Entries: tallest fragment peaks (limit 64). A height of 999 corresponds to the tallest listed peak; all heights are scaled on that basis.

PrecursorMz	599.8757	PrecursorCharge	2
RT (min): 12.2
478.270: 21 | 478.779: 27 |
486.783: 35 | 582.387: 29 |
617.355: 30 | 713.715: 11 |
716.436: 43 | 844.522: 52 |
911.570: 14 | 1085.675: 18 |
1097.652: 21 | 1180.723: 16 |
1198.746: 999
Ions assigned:
mz,ion
617.36,y6
716.44,y7
844.52,y8
1085.68,y10
582.39,b5
1198.75,precursor
Candidate: LIQKVSQIAAK, probability 90%
PTMs: none
Formula: C54H99N15O15
Precursor mass error: -6.4 ppm
Matched intensity: 89%
Cleavages seen: 4 of 10
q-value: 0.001
Order not shown by the fragments: I2-Q3, S6-K11

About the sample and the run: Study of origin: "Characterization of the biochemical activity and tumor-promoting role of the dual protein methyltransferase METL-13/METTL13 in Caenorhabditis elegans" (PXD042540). The analysed material came from Caenorhabditis elegans. The protease here was Glu-C.